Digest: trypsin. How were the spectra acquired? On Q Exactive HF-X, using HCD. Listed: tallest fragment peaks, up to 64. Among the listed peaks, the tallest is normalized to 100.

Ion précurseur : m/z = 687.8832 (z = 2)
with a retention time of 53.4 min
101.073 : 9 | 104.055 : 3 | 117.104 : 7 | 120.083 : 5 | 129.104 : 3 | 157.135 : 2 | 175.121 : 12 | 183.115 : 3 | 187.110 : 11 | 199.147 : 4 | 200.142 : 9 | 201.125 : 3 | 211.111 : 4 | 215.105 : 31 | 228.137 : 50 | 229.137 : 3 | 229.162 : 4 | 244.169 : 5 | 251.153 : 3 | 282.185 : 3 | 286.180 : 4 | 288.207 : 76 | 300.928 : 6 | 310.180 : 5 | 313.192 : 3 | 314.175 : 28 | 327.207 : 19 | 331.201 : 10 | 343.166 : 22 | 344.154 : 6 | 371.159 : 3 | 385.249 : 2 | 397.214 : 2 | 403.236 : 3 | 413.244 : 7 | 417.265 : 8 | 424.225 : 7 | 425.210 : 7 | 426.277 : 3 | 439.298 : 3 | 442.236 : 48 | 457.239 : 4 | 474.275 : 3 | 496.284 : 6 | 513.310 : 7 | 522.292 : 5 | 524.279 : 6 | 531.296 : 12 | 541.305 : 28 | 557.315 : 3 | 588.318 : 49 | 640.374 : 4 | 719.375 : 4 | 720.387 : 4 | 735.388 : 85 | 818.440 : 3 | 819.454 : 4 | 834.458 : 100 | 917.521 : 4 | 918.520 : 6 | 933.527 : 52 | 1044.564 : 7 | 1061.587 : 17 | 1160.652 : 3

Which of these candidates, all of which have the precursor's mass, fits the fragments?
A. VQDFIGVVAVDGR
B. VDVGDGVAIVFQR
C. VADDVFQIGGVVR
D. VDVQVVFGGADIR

Candidate D, VDVQVVFGGADIR. b and y ions matched in the spectrum: 3 for A, 6 for B, 1 for C and 16 for D.

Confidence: confident, 99%
Peak assignments: imm. Q 101.07; imm. F 120.08; y1 175.12; a2 187.11; int VV 199.15; int VQ-CO 200.14; b2 215.11; int VQ 228.14; a3 286.18; y2 288.21; b3 314.18; int VQV 327.21; int DVQ 343.17; y3 403.24; b4-H2O 424.23; b4-NH3 425.21; int VQVV 426.28; b4 442.24; y4 474.28; a5 513.31; y10-H2O^2 522.29; b5-NH3 524.28; y5 531.30; b5 541.31; y6 588.32; b6 640.37; y7 735.39; y8 834.46; y9 933.53; y10-NH3 1044.56; y10 1061.59; y11 1160.65